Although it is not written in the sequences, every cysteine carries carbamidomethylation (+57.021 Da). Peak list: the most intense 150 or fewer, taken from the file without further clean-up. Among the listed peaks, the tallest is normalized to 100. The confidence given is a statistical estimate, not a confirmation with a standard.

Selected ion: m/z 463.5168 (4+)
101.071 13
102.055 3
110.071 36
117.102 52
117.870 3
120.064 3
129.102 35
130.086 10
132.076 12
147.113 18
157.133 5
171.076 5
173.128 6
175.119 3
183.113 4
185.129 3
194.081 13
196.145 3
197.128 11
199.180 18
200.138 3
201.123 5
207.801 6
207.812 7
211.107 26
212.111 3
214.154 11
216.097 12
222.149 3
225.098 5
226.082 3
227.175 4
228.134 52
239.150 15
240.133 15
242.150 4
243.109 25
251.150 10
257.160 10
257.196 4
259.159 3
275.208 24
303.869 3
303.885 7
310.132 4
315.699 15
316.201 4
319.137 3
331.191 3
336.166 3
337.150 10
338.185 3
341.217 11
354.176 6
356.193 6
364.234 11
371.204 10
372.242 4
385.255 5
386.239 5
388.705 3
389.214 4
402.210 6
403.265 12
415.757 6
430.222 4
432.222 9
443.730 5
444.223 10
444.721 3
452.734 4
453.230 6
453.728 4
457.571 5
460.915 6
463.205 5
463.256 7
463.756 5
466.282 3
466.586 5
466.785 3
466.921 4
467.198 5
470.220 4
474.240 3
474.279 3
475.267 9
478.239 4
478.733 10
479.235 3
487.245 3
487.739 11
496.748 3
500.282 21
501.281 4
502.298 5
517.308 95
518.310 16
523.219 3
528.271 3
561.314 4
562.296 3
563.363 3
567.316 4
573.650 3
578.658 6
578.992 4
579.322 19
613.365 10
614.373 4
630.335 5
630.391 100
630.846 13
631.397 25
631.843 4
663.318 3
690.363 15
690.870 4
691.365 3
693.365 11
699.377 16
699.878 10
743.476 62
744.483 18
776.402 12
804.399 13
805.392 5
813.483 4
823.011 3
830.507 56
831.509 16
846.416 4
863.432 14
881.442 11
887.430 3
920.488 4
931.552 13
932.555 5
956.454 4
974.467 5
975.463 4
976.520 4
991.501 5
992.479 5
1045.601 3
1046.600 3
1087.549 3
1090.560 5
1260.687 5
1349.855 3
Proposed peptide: VQLLHSQNTSLINQKK, probability 99%
Chemical formula: C80H139N25O25
Intensity explained: 63%
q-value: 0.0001
Neutral mass: 1850.038 Da
Residues whose order the peaks leave open: V1-Q2, S6-Q7
What each peak is:
mz,ion
147.113,y1
275.208,y2
403.265,y3
517.308,y4
259.159,y4^2
630.391,y5
315.699,y5^2
743.476,y6
372.242,y6^2
830.507,y7
415.757,y7^2
931.552,y8
466.282,y8^2
1045.601,y9
1260.687,y11
630.846,y11^2
699.377,y12^2
466.586,y12^3
228.134,b2
341.217,b3
920.488,b8
129.102,y1-18
130.086,y1-17
257.196,y2-18
385.255,y3-18
386.239,y3-17
500.282,y4-17
613.365,y5-17
813.483,y7-17
211.107,b2-17
1090.560,b10-18
200.138,a2
173.128,SL-28 internal
183.113,SL-18 internal
199.180,LL-28 internal
201.123,SL internal
214.154,QL-28 internal
216.097,SQ internal
225.098,HS internal
227.175,LL internal
242.150,QL internal
243.109,QN internal
251.150,LH internal
257.160,QK internal
356.193,INQ internal
364.234,LLH internal
371.204,NQK internal
467.198,HSQN internal
101.071,imm. Q
110.071,imm. H
212.111,b2-17 M+1
316.201,y5^2 M+1
466.785,y8^2 M+1
466.921,y12^3 M+1
501.281,y4-17 M+1
518.310,y4 M+1
614.373,y5-17 M+1
631.397,y5 M+1
699.878,y12^2 M+1
744.483,y6 M+1
831.509,y7 M+1
932.555,y8 M+1
1046.600,y9 M+1

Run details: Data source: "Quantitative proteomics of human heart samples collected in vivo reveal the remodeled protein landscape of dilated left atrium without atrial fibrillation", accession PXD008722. Sample species: Homo sapiens. Tissue homogenized, TCA precipitated, reduced/alkylated, Lys-C/trypsin in-solution digest, C18 SepPak desalting, high-pH reversed-phase prefractionation into 12 fractions; nano-LC C18 1 h gradient, Q Exactive HF, positive ESI, data-dependent Top12 HCD. Conditions of this sample: material: right atrium biopsy; clinical group: mitral valve regurgitation; fraction: 5. Enzymatic digestion was performed using trypsin. The fragments were produced by HCD.